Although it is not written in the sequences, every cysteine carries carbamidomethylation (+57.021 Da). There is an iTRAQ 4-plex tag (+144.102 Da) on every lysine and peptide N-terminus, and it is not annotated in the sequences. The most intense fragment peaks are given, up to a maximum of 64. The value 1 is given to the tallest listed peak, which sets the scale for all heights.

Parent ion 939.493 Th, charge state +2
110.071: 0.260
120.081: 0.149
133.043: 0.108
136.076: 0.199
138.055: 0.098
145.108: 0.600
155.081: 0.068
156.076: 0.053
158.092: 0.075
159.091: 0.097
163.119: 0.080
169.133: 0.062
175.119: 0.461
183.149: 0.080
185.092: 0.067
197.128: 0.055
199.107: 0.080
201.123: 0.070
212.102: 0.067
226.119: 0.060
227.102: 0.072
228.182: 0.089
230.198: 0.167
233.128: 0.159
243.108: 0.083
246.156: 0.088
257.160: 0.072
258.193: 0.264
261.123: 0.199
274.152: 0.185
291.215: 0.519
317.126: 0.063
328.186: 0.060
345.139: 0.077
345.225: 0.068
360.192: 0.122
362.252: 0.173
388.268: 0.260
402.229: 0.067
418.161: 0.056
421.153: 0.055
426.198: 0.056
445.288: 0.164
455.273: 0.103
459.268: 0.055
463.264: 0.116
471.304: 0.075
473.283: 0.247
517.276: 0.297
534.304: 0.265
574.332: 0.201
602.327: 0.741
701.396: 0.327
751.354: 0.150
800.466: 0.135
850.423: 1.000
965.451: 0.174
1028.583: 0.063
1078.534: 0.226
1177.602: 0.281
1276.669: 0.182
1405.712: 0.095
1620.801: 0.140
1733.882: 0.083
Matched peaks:
133.043	C(cam) immonium
136.076	Y immonium
145.108	tag ion
158.092	y1-NH3
175.119	y1
230.198	a1
233.128	int PY-CO
257.160	y2-NH3
258.193	b1
261.123	int PY
317.126	int VGC
328.186	int EVV
345.139	int SQE
345.225	b2
360.192	int PYV
421.153	int CPY
445.288	a3
455.273	b3-H2O
473.283	b3
517.276	y4-NH3
534.304	y4
574.332	a4
602.327	b4
701.396	b5
751.354	y6
800.466	b6
850.423	y7
965.451	y8
1078.534	y9
1177.602	y10
1276.669	y11
1405.712	y12
1620.801	y14
Proposed peptide: LSQEVVLDVGCPYVR
Estimated confidence: 90%
Alternative assignments: none
Mods: only the fixed ones
Share of listed intensity explained: 69%
Bonds covered: 11 of 14
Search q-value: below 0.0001
Measured neutral mass: 1876.971 Da
Residues whose order the peaks leave open: G10-C11, P12-V14

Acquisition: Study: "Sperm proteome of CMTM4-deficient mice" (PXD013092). Species sampled: Mus musculus. Sample details: material: sperm; itraq mix: Cmtm4 knockout and wild type. enzyme=trypsin. The experiment used Q Exactive as its mass spectrometer.